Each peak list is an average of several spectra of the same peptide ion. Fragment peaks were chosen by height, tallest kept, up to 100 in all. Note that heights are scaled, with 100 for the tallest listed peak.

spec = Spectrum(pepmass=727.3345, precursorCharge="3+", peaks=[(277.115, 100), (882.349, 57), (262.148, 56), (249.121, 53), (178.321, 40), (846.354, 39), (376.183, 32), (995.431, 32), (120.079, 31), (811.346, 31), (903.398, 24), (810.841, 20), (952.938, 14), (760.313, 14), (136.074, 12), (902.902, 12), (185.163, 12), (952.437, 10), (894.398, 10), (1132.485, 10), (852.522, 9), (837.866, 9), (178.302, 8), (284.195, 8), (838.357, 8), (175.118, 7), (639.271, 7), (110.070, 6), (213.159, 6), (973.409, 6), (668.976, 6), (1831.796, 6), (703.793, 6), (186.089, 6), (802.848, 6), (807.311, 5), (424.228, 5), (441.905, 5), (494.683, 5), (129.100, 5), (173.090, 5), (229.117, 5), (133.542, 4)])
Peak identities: y1 +R 175.118 | y2 +S 262.148 | y5 +DFD 639.271 | y8 +GGE 882.349 | y9 +L 995.431 | y10 +H 1132.485 | y14^2 760.313 | y15^2 +T 810.841 | y16^2 +A 846.354 | y17^2 +L 902.902 | y18^2 +V 952.437 | b2 +FE 277.115 | b3 +V 376.183 | y7-H2O 807.311 | y17-NH3^2 894.398 | a2 249.121 | AT internal 173.090 | VL-CO internal 185.163 | VL internal 213.159 | EV internal 229.117 | VLA internal 284.195 | immonium H 110.070 | immonium F 120.079 | y15^2 isotope 811.346 | y17^2 isotope 903.398 | y18^2 isotope 952.938
Call: FEVLATNGDTHLGGEDFDSR
ID confidence: high, 99%
Modified residues: none; Theoretical neutral mass: 2178.9818 Da; Bond coverage: 11 of 19; Source protein: Chaperone protein DnaK (dnaK, P0A6Y8); Protein positions: 216-235

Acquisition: Organism of origin: Escherichia coli. Dissociation method: HCD.